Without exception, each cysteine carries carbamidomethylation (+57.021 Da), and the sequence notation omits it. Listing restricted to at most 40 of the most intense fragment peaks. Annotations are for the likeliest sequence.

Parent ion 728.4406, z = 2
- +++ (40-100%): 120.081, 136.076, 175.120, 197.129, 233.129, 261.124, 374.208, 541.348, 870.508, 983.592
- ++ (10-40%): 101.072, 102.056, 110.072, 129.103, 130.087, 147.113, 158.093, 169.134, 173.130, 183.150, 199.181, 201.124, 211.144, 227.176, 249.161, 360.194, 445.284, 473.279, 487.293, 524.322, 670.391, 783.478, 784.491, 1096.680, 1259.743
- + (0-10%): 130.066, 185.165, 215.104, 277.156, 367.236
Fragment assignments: 261.124 [int PY] | 870.508 [y8] | 541.348 [y5] | 136.076 [imm. Y] | 983.592 [y9] | 233.129 [int PY-CO] | 374.208 [int PYL] | 197.129 [b2] | 175.120 [y1] | 1096.680 [y10] | 169.134 [a2] | 360.194 [b3] | 783.478 [y7] | 670.391 [y6] | 1259.743 [y11] | 249.161 [int YL-CO] | 524.322 [y5-NH3] | 473.279 [b4] | 445.284 [a4] | 211.144 [int PI] | 183.150 [int PI-CO] | 201.124 [int LS] | 199.181 [int LL-CO] | 102.056 [imm. E] | 487.293 [int PYLL] | 158.093 [y1-NH3] | 227.176 [int LL] | 173.130 [int LS-CO] | 367.236 [int PIGV] | 277.156 [int YL]
Candidate: VPYLLSIEPIGVR (confidence 0.99)
Mods: none
Precursor error: +11.6 ppm
Bond coverage: 8 of 12
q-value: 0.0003
Species: Cavia porcellus
Order not shown by the fragments: V1-P2, P9-V12

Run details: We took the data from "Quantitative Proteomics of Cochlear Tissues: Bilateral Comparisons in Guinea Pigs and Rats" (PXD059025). Species listed for the study: Rattus norvegicus and Cavia porcellus. Whole cochlear tissue from healthy guinea pigs and rats was profiled by label-free proteomics to build a cochlear proteome for each species and to compare protein expression between left and right ears. Proteins were separated by SDS-PAGE and gel slices analysed separately; only a subset of gel-slice runs from one animal per species is present here. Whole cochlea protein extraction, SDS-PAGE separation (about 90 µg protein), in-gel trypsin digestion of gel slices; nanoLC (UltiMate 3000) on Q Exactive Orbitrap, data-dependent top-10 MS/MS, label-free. Experimental condition: run type: fraction series; material: cochlea (whole tissue); health: healthy; extract: SDS-PAGE in-gel trypsin digest; fraction: gel slice 2. Proteins were digested with trypsin. Note that the data were acquired on Q Exactive with HCD fragmentation.